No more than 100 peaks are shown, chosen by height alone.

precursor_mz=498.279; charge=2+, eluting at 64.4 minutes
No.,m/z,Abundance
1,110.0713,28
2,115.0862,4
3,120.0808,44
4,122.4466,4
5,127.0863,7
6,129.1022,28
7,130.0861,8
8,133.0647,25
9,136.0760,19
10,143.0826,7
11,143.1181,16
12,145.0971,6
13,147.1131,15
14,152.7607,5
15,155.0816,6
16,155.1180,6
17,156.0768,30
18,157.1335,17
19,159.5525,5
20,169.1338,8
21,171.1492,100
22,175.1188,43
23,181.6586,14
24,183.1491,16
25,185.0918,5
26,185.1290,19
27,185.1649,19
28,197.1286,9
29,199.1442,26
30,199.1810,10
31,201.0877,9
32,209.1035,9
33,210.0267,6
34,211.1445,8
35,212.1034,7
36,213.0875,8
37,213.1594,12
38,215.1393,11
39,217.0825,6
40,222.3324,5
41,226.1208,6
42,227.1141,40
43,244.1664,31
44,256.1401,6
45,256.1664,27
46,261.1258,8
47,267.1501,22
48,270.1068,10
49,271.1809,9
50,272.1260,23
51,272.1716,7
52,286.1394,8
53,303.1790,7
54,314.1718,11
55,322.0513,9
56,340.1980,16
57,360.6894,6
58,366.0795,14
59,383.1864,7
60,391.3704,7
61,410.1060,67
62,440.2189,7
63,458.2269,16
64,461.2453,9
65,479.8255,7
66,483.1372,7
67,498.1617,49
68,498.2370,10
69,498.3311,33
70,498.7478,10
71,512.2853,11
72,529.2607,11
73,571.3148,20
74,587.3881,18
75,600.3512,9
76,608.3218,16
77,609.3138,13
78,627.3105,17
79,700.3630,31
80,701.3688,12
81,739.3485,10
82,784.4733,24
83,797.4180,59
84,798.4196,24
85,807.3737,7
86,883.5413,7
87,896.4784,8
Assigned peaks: 171.1492 (a2), 797.4180 (y8), 227.1141 (y2), 156.0768 (y1), 110.0713 (Imm-H), 256.1664 (b3), 199.1442 (b2), 798.4196 (y8 isotope), 627.3105 (y6), 340.1980 (y3), 512.2853 (y5), 209.1035 (y2-H2O), 896.4784 (y9), 286.1394 (GLD internal)
Possible peptides:
1. VVGLDTAIAH 0.99
Modified residues: none; Formula: C44H74N12O14; Theoretical neutral mass: 994.5447 Da; Bond coverage: 8 of 9; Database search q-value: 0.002; Protein's organism: Mycobacterium tuberculosis; Measured neutral mass: 994.543 Da; Termini: one end was not made by the enzyme; Stretches of unproven order: T6-A7

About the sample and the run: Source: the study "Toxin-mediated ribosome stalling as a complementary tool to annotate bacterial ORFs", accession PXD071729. The sample analysed here came from Mycobacterium tuberculosis H37Rv. The peptides result from digestion with trypsin. The experiment used Orbitrap Eclipse as its mass spectrometer.